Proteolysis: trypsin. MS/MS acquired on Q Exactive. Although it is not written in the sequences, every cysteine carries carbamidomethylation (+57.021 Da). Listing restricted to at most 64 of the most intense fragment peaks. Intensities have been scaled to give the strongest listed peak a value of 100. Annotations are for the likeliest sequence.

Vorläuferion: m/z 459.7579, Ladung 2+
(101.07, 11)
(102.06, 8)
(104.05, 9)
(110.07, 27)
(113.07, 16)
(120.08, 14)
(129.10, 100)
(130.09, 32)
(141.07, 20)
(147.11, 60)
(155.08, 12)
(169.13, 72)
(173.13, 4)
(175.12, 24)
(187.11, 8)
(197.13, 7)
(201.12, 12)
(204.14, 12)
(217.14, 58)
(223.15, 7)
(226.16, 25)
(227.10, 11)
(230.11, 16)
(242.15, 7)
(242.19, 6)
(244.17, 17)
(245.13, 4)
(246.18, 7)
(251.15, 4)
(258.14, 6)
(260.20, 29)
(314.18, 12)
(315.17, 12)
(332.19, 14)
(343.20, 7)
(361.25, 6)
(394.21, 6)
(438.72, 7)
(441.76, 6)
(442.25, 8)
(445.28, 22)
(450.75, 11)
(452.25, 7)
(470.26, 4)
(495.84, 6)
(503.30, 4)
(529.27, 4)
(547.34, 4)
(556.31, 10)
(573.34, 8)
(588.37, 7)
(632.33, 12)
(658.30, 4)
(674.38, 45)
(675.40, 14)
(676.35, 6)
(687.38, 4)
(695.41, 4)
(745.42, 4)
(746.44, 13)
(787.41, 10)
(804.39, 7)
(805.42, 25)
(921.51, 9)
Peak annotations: 147.11 -> y1; 204.14 -> y2; 332.19 -> y3; 445.28 -> y4; 573.34 -> y5; 674.38 -> y6; 805.42 -> y7; 245.13 -> b2; 129.10 -> y1-H2O; 130.09 -> y1-NH3; 187.11 -> y2-NH3; 314.18 -> y3-H2O; 315.17 -> y3-NH3; 556.31 -> y5-NH3; 787.41 -> y7-H2O; 394.21 -> y7-H2O^2; 217.14 -> a2; 450.75 -> parent-H2O^2; 343.20 -> TQL internal; 101.07 -> immonium Q; 104.05 -> immonium M
Candidate sequences:
  IMTQLQGK	very high, 99%
Mods: none
Formula: C39H71N11O12S
Error: +0.9 ppm
Bonds covered: 7 of 7